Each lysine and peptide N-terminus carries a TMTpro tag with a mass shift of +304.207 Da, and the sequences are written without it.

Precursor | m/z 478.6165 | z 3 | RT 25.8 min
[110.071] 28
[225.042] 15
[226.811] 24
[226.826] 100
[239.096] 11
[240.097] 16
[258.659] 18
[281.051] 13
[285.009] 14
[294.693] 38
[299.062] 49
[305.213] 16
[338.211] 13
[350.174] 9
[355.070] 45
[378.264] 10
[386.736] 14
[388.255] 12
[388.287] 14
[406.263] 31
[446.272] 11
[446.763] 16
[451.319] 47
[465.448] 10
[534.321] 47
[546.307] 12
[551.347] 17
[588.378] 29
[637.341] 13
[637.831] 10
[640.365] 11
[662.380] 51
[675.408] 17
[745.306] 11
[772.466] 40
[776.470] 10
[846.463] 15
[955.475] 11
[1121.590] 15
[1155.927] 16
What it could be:
1. TQQPSHK | 0.99
PTMs: only the fixed ones
Molecular formula: C50[13C]14H106N14[15N]4O18
Error: -0.5 ppm
Explained intensity: 44%
Bonds covered: 6 of 6
Protein: Uncharacterized protein (Bd1907, Q6MLU7)
Position in protein: 35-41
Observed mass: 1432.828 Da
Residues the ladder does not order: none
Ion assignments: Imm-H 110.071, y2 2+ 294.693, tag ion 305.213, y3 2+ 338.211, a1 378.264, y4 2+ 386.736, b1 406.263, y1 451.319, b2 534.321, y2 588.378, b3 662.380, y3 675.408, y4 772.466, b5 846.463

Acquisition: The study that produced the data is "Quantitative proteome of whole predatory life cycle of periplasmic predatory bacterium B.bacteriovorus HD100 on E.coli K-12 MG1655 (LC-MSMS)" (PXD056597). organism=Bdellovibrio bacteriovorus HD100. The sample: strain: HD100 and K-12 MG1655; material: cell pellet; genotype: wild type; medium: Ca/HEPES buffer. Proteolytic enzyme: trypsin. Measurements were performed with Orbitrap Fusion Lumos as the instrument.